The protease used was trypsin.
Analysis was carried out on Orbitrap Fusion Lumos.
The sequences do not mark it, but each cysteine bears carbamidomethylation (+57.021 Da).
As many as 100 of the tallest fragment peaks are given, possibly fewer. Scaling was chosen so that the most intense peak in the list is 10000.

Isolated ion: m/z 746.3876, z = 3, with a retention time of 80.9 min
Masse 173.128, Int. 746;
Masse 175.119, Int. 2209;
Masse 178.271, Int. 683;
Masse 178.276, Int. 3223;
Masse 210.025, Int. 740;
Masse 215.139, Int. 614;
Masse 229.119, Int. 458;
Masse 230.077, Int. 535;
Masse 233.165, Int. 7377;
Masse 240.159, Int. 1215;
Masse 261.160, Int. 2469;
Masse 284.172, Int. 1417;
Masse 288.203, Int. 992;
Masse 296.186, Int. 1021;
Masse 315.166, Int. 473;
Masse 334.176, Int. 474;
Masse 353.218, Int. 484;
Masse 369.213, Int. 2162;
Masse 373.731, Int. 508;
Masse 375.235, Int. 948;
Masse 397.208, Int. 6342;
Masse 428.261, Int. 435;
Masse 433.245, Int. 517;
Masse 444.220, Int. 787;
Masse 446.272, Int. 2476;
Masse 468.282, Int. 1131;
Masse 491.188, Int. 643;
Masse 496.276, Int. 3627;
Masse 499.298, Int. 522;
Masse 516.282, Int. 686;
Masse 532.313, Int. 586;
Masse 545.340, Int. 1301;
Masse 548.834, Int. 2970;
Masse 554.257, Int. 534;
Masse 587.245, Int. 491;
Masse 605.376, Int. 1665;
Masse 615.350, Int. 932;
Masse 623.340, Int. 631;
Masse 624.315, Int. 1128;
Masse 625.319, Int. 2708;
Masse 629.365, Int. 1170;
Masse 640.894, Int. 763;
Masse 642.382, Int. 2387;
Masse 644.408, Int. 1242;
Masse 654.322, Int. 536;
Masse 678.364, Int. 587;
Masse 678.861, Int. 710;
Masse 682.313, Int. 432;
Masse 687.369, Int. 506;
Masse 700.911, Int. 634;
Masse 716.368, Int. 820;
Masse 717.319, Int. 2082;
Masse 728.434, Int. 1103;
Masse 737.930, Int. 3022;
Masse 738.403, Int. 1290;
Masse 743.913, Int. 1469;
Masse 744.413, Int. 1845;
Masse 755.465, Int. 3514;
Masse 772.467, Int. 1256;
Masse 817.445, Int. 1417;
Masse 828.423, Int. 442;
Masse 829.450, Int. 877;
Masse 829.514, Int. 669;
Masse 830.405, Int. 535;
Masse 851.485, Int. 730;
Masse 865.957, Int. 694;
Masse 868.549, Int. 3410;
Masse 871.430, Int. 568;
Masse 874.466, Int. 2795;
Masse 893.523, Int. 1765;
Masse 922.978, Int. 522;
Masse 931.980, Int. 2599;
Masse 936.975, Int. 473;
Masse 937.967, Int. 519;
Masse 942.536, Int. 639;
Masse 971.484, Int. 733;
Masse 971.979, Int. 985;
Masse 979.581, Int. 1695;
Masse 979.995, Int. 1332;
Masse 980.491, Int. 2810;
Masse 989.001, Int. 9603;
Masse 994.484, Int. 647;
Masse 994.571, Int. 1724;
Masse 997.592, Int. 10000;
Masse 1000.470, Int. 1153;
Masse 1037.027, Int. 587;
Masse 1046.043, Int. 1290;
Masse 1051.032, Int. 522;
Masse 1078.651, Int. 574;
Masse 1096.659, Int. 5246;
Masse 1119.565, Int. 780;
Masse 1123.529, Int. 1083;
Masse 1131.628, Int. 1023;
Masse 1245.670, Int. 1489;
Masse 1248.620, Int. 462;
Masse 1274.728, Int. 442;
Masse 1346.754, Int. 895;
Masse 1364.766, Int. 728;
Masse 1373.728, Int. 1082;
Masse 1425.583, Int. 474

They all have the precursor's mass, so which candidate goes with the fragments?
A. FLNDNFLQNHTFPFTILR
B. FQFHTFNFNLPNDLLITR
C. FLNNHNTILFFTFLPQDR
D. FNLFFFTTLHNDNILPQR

Candidate A. Per candidate, the matched b and y ions number 16 for A, 1 for B, 4 for C and 2 for D.

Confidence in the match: confident, 99%
Annotation: 175.119: y1, 233.165: a2, 261.160: b2, 288.203: y2, 373.731: y6++, 491.188: internal-NDNF, 587.245: b5-NH3, 623.340: y10++, 678.364: y11-H2O++, 678.861: y11-NH3++, 687.369: y11++, 743.913: y12++, 744.413: y12++ 13C, 817.445: y13++, 865.957: y14-NH3++, 874.466: y14++, 893.523: y7, 922.978: y15-H2O++, 931.980: y15++, 979.995: y16-H2O++, 980.491: y16-NH3++, 989.001: y16++, 994.571: y8, 1037.027: y17-NH3++, 1131.628: y9, 1245.670: y10, 1373.728: y11